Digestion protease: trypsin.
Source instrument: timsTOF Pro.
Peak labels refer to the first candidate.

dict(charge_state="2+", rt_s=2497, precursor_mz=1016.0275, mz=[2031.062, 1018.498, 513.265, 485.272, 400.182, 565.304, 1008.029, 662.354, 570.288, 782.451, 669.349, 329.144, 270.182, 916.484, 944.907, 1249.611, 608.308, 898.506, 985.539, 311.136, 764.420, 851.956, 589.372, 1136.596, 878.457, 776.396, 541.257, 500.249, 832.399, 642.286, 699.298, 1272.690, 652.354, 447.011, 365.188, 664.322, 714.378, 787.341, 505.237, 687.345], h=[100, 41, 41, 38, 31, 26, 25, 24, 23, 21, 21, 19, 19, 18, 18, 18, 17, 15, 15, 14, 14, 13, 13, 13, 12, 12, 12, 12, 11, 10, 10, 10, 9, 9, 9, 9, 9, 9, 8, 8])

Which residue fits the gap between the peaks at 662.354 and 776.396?
The match is asparagine (N): gap 114.042, residue mass 114.043.

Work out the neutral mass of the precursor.
2030.040 Da = 2 × (m/z − 1.00728).

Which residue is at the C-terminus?
K (lysine).

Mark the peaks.
y3: 365.188
y5: 565.304
y6: 662.354
y7: 776.396
y12: 1249.611
y17^2+: 851.956
b3: 329.144
b4: 400.182
b5: 513.265
b6: 570.288
b7: 669.349
b8: 782.451
b3-H2O: 311.136
b8-H2O: 764.420
b12-H2O: 1136.596
a5: 485.272
internal-LGV: 270.182

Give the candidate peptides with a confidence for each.
EAQALGVLDGVTTNPSLM[+15.9949]AK (99%)

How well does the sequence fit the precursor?
Computed m/z 1016.0250, giving +2.5 ppm error.

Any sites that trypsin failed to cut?
It has none.